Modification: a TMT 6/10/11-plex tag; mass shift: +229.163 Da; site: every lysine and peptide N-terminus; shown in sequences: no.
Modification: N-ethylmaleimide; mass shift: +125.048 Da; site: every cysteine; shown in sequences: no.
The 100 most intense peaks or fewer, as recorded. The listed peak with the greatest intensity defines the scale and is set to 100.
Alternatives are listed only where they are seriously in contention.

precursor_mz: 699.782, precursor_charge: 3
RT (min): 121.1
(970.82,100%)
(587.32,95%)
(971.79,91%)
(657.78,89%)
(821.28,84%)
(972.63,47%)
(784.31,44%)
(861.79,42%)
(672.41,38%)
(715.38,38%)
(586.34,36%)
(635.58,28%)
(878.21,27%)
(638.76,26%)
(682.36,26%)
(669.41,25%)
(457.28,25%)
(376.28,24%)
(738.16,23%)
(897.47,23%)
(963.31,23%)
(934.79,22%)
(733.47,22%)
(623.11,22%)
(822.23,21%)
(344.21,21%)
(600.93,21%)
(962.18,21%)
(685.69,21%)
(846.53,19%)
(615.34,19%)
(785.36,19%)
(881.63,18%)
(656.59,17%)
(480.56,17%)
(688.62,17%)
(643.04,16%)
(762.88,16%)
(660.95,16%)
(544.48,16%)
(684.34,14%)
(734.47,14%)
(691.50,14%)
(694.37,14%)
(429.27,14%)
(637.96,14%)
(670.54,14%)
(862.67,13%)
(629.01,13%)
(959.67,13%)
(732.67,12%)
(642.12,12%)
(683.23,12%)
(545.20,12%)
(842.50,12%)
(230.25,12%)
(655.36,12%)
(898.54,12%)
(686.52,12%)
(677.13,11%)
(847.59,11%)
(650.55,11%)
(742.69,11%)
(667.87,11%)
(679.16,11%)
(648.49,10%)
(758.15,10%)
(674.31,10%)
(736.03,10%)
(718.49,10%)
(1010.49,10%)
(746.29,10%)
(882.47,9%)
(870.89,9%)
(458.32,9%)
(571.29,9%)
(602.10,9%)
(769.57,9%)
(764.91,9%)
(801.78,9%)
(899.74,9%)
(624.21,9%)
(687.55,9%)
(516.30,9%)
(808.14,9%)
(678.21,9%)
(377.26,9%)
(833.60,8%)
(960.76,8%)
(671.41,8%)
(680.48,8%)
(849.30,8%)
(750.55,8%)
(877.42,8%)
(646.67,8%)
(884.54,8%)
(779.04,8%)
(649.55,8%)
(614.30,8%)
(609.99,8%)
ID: NLPDDLLQLLKK (prob. 85%) / NIPDDILQLLKK (prob. 10%)
Modified residues: only the fixed ones
Molecular formula: C88[13C]12H172N19[15N]3O25
Bond coverage: 10 of 11
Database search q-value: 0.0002
Order taken from the database: P3-D4
Fragment assignments, taking the likeliest candidate: [(657.78, "y(7)++"), (821.28, "y(10)++"), (784.31, "b(5)"), (861.79, "b(11)++"), (715.38, "y(8)++"), (669.41, "b(4)"), (457.28, "b(2)"), (376.28, "y(1)"), (897.47, "b(6)"), (733.47, "y(2)"), (344.21, "b(1)"), (600.93, "y(6)++"), (846.53, "y(3)"), (785.36, "b(5) isotope"), (429.27, "a(2)"), (670.54, "b(4) isotope"), (959.67, "y(4)"), (898.54, "b(6) isotope"), (847.59, "y(3) isotope"), (1010.49, "b(7)"), (458.32, "b(2) isotope"), (377.26, "y(1) isotope"), (960.76, "y(4) isotope")]

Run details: Species: Mus musculus. Cleavage enzyme: trypsin. Instrument used: LTQ Orbitrap Velos. Fragmentation used: CID. Fragment masses are of low resolution, good to about 0.5 m/z.